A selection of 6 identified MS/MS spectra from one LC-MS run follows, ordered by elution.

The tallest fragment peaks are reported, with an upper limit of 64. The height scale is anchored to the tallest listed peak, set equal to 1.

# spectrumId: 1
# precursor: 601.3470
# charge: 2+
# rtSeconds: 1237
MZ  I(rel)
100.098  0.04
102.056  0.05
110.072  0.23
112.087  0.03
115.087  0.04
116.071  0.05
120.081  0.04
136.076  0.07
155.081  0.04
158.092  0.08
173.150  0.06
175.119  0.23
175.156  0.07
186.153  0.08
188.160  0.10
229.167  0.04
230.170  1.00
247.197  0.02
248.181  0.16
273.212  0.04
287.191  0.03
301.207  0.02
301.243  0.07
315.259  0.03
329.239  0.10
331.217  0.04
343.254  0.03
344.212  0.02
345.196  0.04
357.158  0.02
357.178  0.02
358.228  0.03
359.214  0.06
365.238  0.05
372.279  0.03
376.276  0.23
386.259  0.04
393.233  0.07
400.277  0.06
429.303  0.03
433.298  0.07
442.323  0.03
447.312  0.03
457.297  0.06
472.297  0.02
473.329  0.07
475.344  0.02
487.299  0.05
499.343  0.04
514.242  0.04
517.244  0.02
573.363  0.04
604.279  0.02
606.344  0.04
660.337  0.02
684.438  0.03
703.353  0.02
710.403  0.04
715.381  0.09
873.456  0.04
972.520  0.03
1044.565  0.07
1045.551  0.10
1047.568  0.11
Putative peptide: (+229.16)-VAVTAPGMAR
Estimated probability: 0.90
Chemical formula: C49[13C]4H93N14[15N]O14S
Bond coverage: 4 of 9
Observed mass: 1200.679 Da
Assigned peaks: immonium R-NH3 at 112.09 | y1-NH3+ at 158.09 | y1+ at 175.12 | tag ion at 230.17 | a1+ at 301.24 | b1+ at 329.24 | a2+ at 372.28 | b2+ at 400.28 | b3+ at 499.34 | y5-NH3+ at 514.24 | y7+ at 703.35 | y9+ at 873.46

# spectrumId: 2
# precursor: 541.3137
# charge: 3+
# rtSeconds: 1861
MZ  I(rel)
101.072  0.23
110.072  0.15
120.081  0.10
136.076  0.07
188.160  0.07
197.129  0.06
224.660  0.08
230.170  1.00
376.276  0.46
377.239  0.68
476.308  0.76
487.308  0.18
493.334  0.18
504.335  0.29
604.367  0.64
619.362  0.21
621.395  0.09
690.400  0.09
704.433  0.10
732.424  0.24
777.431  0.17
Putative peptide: (+229.16)-FVQQLSADQK(+229.16)
Estimated probability: 0.99
Chemical formula: C67[13C]8H122N16[15N]2O21
Bond coverage: 9 of 9
Observed mass: 1620.919 Da
Assigned peaks: immonium Q at 101.07 | immonium F at 120.08 | tag ion at 230.17 | y1+ at 376.28 | b1+ at 377.24 | b2+ at 476.31 | y2-NH3+ at 487.31 | y2+ at 504.34 | b3+ at 604.37 | y3+ at 619.36 | y4+ at 690.40 | a4+ at 704.43 | b4+ at 732.42 | y5+ at 777.43

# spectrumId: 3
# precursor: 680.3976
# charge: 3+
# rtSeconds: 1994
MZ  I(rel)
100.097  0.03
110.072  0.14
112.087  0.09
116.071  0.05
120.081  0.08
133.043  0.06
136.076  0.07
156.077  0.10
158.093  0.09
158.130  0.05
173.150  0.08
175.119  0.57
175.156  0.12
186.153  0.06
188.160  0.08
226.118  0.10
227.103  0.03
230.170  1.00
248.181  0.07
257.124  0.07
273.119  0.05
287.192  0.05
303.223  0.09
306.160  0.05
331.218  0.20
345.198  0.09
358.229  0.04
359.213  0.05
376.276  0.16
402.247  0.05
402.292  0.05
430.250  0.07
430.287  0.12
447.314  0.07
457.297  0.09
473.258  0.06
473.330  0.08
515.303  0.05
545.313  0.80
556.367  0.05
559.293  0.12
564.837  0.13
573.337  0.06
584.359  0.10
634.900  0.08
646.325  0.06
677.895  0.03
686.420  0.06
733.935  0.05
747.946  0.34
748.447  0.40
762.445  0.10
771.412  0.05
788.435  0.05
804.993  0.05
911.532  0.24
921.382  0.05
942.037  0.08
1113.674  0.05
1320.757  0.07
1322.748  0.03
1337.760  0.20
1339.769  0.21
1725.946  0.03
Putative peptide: (+229.16)-TVDPEK(+229.16)PQLGLIDR
Estimated probability: 0.99
Chemical formula: C85[13C]8H157N21[15N]2O27
Bond coverage: 9 of 13
Observed mass: 2038.171 Da
Assigned peaks: immonium R-NH3 at 112.09 | y1-NH3+ at 158.09 | y1+ at 175.12 | tag ion at 230.17 | y2-NH3+ at 273.12 | a1+ at 303.22 | b1+ at 331.22 | a2+ at 402.29 | b2+ at 430.29 | b3+ at 545.31 | b6++ at 564.84 | y5+ at 573.34 | internal-PEK(+229.16) at 584.36 | y9++ at 634.90 | y6+ at 686.42 | b9++ at 733.94 | y11++ at 747.95 | y11++ 13C at 748.45 | b10++ at 762.45 | b5+ at 771.41 | y8+ at 911.53

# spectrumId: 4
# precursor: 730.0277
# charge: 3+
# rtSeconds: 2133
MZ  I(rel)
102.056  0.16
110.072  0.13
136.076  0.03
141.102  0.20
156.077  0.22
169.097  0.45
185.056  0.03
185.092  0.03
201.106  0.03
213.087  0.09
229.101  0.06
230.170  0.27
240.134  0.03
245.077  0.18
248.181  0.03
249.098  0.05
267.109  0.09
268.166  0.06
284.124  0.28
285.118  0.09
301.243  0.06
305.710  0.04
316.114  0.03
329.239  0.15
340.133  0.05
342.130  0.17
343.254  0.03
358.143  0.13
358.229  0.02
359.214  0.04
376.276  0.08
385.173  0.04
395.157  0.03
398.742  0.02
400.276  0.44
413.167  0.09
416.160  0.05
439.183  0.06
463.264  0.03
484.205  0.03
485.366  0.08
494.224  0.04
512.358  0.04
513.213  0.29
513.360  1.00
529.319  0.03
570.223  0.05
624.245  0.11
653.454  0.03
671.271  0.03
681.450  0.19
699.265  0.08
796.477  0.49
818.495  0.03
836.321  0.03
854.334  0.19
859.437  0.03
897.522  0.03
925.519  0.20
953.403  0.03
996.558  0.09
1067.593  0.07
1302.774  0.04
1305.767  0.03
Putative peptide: (+229.16)-VALPADEAAPAVPDEPMEH
Estimated probability: 0.99
Chemical formula: C93[13C]4H151N22[15N]O32S
Bond coverage: 14 of 18
Observed mass: 2187.061 Da
Assigned peaks: immonium E at 102.06 | immonium H at 110.07 | internal-PA-CO at 141.10 | y1+ at 156.08 | internal-PA at 169.10 | internal-PD-CO at 185.09 | internal-PM-CO at 201.11 | internal-PD at 213.09 | internal-PM at 229.10 | tag ion at 230.17 | internal-AAP at 240.13 | internal-DE at 245.08 | y2-H2O+ at 267.11 | internal-PAV at 268.17 | internal-PAD at 284.12 | y2+ at 285.12 | a1+ at 301.24 | internal-ADE at 316.11 | b1+ at 329.24 | internal-EPM-H2O at 340.13 | internal-PDE at 342.13 | internal-EPM at 358.14 | b2+ at 400.28 | internal-PADE at 413.17 | y3+ at 416.16 | internal-PDEP at 439.18 | internal-PADEA at 484.21 | a3+ at 485.37 | y4+ at 513.21 | b3+ at 513.36 | internal-PDEPM at 570.22 | y5-H2O+ at 624.25 | a5+ at 653.45 | b5+ at 681.45 | internal-PDEPME at 699.27 | b6+ at 796.48 | y7-H2O+ at 836.32 | y7+ at 854.33 | a7+ at 897.52 | b7+ at 925.52 | y8+ at 953.40 | b8+ at 996.56 | b9+ at 1067.59

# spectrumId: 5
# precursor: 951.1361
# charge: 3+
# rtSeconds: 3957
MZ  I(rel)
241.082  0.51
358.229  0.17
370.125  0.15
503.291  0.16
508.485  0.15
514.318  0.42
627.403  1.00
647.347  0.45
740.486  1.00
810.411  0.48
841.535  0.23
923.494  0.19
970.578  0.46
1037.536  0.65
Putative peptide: (+229.16)-QVGIITEQEEEEAEGGLYGSGLTGR
Estimated probability: 0.90
Chemical formula: C118[13C]4H196N31[15N]O46
Bond coverage: 11 of 24
Observed mass: 2850.386 Da
Assigned peaks: b1+ at 358.23 | y5+ at 503.29 | b3+ at 514.32 | b4+ at 627.40 | y7+ at 647.35 | b5+ at 740.49 | y8+ at 810.41 | b6+ at 841.54 | y9+ at 923.49 | b7+ at 970.58 | y11+ at 1037.54

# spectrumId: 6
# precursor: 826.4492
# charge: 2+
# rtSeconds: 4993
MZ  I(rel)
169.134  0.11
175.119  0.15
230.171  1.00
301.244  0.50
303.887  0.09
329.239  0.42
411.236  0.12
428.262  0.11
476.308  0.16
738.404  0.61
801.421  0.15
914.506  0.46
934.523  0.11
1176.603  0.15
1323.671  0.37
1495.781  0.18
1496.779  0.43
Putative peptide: (+229.16)-VFFDLTAGGSPVGR
Estimated probability: 0.90
Chemical formula: C73[13C]4H119N18[15N]O21
Bond coverage: 6 of 13
Observed mass: 1650.884 Da
Assigned peaks: y1+ at 175.12 | tag ion at 230.17 | a1+ at 301.24 | b1+ at 329.24 | y4-NH3+ at 411.24 | y4+ at 428.26 | b2+ at 476.31 | b4+ at 738.40 | y9+ at 801.42 | y10+ at 914.51 | b6-H2O+ at 934.52 | y12+ at 1176.60 | y13+ at 1323.67

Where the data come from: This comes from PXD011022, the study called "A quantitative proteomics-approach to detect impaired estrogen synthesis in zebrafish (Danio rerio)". Organism of origin: Danio rerio. Sample conditions: material: testis; time: 21 days exposure. The enzyme used for digestion was trypsin. MS instrument: Q Exactive.